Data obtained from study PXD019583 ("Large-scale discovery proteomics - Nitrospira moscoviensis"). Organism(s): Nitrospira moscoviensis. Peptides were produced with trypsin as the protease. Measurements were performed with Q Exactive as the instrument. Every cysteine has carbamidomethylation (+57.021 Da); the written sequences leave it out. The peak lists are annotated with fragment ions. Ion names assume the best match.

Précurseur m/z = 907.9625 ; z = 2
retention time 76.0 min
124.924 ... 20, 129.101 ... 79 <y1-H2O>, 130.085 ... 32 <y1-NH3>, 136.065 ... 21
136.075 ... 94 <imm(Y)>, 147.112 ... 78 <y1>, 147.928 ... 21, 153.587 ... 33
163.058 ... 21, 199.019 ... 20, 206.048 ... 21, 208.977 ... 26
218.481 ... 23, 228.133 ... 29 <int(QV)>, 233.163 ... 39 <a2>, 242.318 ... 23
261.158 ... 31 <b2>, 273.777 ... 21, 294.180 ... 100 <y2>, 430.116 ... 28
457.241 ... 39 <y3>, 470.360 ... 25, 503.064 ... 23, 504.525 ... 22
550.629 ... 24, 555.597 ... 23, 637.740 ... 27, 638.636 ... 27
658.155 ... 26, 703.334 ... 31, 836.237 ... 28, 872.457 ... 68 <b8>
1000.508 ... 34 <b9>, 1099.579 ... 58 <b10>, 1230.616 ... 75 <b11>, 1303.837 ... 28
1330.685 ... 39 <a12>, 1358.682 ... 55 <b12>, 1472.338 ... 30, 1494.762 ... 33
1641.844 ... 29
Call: IFATARPDQVMQYFK (prob. 99%)
Theoretical neutral mass: 1813.9185 Da; Cleavages seen: 8 of 14; Source protein: Phosphoribosylaminoimidazole-succinocarboxamide synthase (purC, A0A0K2G9W0); Stretches of unproven order: I1-F2, A3-D8